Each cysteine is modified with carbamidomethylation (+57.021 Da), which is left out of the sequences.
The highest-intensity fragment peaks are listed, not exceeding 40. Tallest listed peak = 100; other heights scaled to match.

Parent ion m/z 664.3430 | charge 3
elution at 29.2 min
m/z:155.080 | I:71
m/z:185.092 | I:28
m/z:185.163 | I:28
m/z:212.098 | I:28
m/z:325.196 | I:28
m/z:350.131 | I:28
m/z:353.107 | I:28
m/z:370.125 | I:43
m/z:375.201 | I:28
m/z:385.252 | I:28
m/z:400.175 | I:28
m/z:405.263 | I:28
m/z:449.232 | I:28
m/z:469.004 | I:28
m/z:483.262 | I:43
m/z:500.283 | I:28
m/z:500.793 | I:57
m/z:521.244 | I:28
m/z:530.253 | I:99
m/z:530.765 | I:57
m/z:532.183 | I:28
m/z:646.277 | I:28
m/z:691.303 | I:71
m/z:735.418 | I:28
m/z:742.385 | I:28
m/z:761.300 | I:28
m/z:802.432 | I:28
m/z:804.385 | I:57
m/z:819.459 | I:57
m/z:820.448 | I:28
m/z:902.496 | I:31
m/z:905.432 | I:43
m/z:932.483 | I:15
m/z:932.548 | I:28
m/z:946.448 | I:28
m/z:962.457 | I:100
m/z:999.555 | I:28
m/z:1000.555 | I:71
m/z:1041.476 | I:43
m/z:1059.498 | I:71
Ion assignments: y3 at 375.201, y10-H2O²⁺ at 521.244, y10²⁺ at 530.253, y6 at 691.303, y7 at 804.385, y8 at 905.432, y9 at 962.457, y10 at 1059.498
Peptide call: VGGPPPLSGGLPGTLNSDEAR (prob. 0.90)
Modified residues: none
Theoretical neutral mass: 1990.0120 Da
Precursor error: -2.4 ppm
Bond coverage: 6 of 20
Protein: 16 kDa subunit of oxygen evolving system of photosystem II (LOC101495316, A0A1S2Z5E3)
Protein positions: 95-115
Neutral mass: 1990.007 Da

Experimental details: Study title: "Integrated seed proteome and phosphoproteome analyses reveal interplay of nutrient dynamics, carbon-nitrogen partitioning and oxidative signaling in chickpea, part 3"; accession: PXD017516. Source organism: Cicer arietinum. Protease used: trypsin. Instrument used: TripleTOF 6600.